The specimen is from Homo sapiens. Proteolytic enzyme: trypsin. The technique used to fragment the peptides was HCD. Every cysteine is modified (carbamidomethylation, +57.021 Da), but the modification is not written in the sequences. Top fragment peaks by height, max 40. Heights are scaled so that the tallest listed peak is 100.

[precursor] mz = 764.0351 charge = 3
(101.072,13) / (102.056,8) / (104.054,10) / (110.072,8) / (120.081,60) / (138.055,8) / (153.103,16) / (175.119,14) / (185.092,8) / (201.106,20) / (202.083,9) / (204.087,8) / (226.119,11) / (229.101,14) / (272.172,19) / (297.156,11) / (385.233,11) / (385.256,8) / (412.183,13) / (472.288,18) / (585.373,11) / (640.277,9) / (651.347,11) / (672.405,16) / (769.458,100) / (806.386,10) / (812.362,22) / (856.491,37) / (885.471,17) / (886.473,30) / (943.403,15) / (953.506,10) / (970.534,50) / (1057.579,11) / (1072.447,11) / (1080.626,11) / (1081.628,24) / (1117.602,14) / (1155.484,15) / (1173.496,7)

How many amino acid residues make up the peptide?
The peptide is 21 residues long.

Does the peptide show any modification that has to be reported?
Negative.

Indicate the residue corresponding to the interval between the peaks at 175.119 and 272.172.
The two peaks differ by 97.053; this matches proline (P), residue mass 97.053.

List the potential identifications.
PMPAQDTAMETFNSPSLSLPR (confident)

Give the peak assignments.
101.072 imm. Q, 102.056 imm. E, 104.054 imm. M, 120.081 imm. F, 175.119 y1, 185.092 int SP, 201.106 a2, 202.083 int NS, 229.101 b2, 272.172 y2, 297.156 int PAQ, 385.233 y7++, 385.256 y3, 412.183 int PAQD, 472.288 y4, 585.373 y5, 640.277 b6, 672.405 y6, 769.458 y7, 812.362 b8, 856.491 y8, 943.403 b9, 953.506 y9-NH3, 970.534 y9, 1072.447 b10, 1117.602 y10, 1155.484 b11-H2O, 1173.496 b11

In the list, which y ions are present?
y1, y2, y3, y4, y5, y6, y7, y8, y9 and y10.

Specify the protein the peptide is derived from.
Prickle planar cell polarity protein 3 (PRICKLE3, O43900), residues 577 to 597.